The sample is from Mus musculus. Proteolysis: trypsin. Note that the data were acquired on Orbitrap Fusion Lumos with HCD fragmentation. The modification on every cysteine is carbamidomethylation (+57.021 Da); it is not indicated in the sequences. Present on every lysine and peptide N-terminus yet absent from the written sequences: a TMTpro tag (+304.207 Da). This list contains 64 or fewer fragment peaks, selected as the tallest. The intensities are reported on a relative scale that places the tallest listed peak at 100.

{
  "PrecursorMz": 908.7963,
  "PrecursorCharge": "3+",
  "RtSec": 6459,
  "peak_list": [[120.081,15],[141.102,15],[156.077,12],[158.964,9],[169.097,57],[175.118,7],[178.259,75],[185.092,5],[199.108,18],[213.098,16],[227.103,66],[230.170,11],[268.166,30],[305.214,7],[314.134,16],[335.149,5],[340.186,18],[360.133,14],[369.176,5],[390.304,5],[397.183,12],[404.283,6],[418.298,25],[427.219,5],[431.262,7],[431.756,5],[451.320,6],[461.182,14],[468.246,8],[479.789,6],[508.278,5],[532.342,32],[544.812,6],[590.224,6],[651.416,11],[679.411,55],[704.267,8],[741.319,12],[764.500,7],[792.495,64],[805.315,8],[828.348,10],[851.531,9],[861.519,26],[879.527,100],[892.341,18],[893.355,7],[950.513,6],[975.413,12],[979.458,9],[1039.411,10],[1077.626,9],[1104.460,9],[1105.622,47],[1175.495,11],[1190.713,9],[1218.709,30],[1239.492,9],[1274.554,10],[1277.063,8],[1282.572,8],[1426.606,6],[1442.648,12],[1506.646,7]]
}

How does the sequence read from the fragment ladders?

Converting the precursor at m/z 908.7963 (3+) to neutral mass gives 2723.367 Da.

Start at 19.018 (water plus a proton) and follow the y series from the C-terminus:
y1 156.077: +137.059 = H
y2 213.098: +57.021 = G
y3 360.133: +147.035 = M(+15.99)
y4 461.182: +101.049 = T
y5 590.224: +129.042 = E
y6 704.267: +114.043 = N
y7 805.315: +101.048 = T
y8 892.341: +87.026 = S
y9 1039.411: +147.070 = F
y11 1239.492: +200.081 = tentatively A + E, order unknown
y ion 1506.646: +267.154 = a gap, not read here
Taking the last y ion from MH+ leaves 1217.73 = a gap, not read here

Reading the b ions from the N-terminus, with a proton (1.007) as the start:
b1 418.298: +417.291 = L/I with the terminal +304.21
b2 532.342: +114.044 = N
b3 679.411: +147.069 = F
b4 792.495: +113.084 = L/I
b5 879.527: +87.032 = S
b7 1105.622: +226.095 = tentatively E + P, order unknown
b8 1218.709: +113.087 = L/I

From these steps alone: LNFLS[226.095 Da]L[267.154 Da][200.081 Da]FSTNETM(+15.99)GH. Leu and Ile weigh the same, so both are written L.

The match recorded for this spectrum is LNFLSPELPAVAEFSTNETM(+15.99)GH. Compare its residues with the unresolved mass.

226.095: PE, 226.095 by calculation
267.154: PAV, 267.158 by calculation
200.081: AE, 200.080 by calculation
The peptide's calculated mass is 2723.344 Da.

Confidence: 0.90
Identified fragments: b5 879.527, internal PE 227.103, b4 792.495, internal PA 169.097, b3 679.411, b7 1105.622, b2 532.342, b8 1218.709, internal PAV 268.166, b5-H2O 861.519, b1 418.298, internal PEL 340.186, internal PE-CO 199.108, y8 892.341, y2 213.098, internal SPE 314.134, F immonium 120.081, internal PA-CO 141.102, y4 461.182, y3 360.133, y7-CH4SO 741.319, y4-CH4SO 397.183, y14-CH4SO 1442.648, y9-CH4SO 975.413, y1 156.077, y11-CH4SO 1175.495, a3 651.416, y9 1039.411, y8-CH4SO 828.348, y11 1239.492, a7 1077.626, a5 851.531, a8 1190.713, y10-CH4SO 1104.460, y7 805.315, y6 704.267, internal PAVAE 468.246, tag ion 305.214, a4 764.500, y14 1506.646, y5 590.224, internal SP 185.092, internal LSPE 427.219, a1 390.304, internal PELPA 508.278